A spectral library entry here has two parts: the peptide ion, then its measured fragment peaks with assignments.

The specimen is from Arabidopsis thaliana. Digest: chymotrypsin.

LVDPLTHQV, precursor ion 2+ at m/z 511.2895
194.103	19	?
195.094	21	?
241.112	18	?
263.103	19	?
267.104	18	?
288.628	17	?
294.189	22	?
316.151	18	?
326.172	26	internal DPL
328.188	38	b_3
348.166	23	?
364.166	18	?
366.177	18	y_3-NH3
367.169	41	?
383.205	112	y_3
398.211	21	?
399.227	23	?
403.248	20	?
409.208	28	?
421.218	17	?
421.251	22	?
427.218	20	internal DPLT
431.241	33	?
449.253	80	internal PLTH
450.204	24	?
452.261	19	?
466.277	27	?
467.224	58	y_4-NH3
484.251	242	y_4
485.232	23	?
490.242	23	?
498.271	24	?
518.277	33	?
536.284	63	?
546.239	55	?
546.263	66	?
559.299	31	?
563.347	18	?
564.279	90	?
577.309	112	internal PLTHQ
581.300	75	?
595.326	39	?
597.317	34	?
597.339	150	y_5
602.180	21	?
626.763	18	?
641.712	19	?
645.339	21	?
663.335	50	?
676.373	81	y_6-H2O
680.371	18	?
692.336	147	?
693.120	17	?
693.323	50	?
694.389	999	y_6
694.428	24	?
699.305	18	?
701.071	25	?
710.350	38	?
791.394	137	?
809.384	61	?
809.415	646	y_7
819.403	21	?
908.489	108	y_8
Probability: 99%

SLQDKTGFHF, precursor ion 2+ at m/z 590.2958
285.135	21	y_2-H2O
303.146	143	y_2
329.182	38	b_3
354.174	27	?
415.209	21	?
444.210	38	b_4
450.214	32	y_3
472.224	16	?
481.227	146	y_8-H2O^2
507.242	91	?
512.238	16	?
529.259	20	?
538.272	17	?
543.307	17	?
549.267	31	?
571.301	38	?
581.288	68	p-H2O^2
608.258	18	?
608.283	194	y_5
631.309	21	?
637.328	15	?
641.279	16	?
649.327	16	?
658.331	58	?
659.301	46	?
673.351	39	b_6
677.327	44	?
686.326	64	?
704.334	22	?
730.372	49	b_7
736.378	150	y_6
768.364	42	?
768.376	24	?
786.389	86	?
796.359	62	?
796.370	26	?
797.361	70	?
814.381	92	?
832.390	68	?
849.446	41	a_8
851.373	36	?
851.405	343	y_7
859.429	25	b_8-H2O
877.443	127	b_8
899.476	15	?
944.419	25	?
944.426	15	?
961.438	183	?
961.444	253	y_8-H2O
962.403	16	?
962.441	323	y_8-NH3
969.486	21	?
979.464	409	y_8
986.510	70	a_9
997.486	16	?
1014.502	122	b_9
1032.512	68	?
1092.550	129	y_9
1102.532	27	?
1143.555	18	?
1161.564	134	?
1179.583	999	p
1179.641	24	?
1180.010	17	?
Probability: 99%